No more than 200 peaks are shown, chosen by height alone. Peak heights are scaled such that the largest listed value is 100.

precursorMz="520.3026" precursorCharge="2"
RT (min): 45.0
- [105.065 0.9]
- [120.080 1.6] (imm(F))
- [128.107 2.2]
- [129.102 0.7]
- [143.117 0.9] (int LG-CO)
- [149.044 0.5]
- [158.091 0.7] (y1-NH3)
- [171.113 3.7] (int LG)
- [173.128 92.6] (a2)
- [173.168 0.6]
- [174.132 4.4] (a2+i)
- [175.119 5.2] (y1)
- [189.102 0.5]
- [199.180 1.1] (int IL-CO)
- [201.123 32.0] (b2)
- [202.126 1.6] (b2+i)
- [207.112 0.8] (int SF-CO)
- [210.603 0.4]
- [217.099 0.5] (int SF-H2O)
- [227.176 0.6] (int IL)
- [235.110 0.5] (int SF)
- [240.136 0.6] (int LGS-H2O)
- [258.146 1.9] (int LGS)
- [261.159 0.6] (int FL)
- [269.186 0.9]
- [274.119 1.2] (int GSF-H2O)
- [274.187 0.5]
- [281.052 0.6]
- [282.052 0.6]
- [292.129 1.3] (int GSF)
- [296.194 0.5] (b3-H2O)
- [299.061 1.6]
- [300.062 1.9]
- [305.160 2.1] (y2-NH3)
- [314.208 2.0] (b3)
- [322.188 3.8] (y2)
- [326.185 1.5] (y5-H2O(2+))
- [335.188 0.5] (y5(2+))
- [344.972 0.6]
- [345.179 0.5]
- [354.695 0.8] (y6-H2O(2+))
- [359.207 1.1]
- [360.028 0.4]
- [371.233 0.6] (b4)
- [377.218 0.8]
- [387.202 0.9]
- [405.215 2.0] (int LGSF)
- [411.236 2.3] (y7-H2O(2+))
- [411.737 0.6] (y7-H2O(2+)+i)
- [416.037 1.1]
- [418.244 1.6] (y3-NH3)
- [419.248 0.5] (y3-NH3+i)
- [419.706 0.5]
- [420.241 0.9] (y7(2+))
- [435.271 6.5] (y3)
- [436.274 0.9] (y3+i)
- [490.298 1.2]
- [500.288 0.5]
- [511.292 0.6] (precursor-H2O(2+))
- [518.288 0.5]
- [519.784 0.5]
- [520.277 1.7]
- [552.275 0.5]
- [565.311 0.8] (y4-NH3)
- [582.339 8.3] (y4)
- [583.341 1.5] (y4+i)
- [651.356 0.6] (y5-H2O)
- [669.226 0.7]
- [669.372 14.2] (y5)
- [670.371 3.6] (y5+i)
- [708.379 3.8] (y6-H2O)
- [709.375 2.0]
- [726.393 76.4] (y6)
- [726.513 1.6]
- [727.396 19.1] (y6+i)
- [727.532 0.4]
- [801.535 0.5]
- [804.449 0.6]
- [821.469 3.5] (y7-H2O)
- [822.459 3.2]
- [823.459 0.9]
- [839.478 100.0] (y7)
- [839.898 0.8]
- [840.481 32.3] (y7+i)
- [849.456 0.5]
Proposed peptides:
1. SILGSFLFR - almost certain, 99%
PTMs: none; Calculated mass: 1038.5862 Da; Backbone bonds with an ion: 7 of 8; Source protein: ABC transporter related (Amuc_0996, B2UQT9); Observed mass: 1038.591 Da; Order not shown by the fragments: S1-I2

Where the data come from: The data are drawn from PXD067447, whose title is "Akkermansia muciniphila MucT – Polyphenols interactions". Source organism: Akkermansia muciniphila ATCC BAA-835. The sample: strain: MucT (ATCC BAA-835); material: cells; medium: basal medium; treatment: vehicle control; time: 12 h. Digestion enzyme: trypsin. Fragment spectra were generated by HCD and measured on Orbitrap Exploris 480.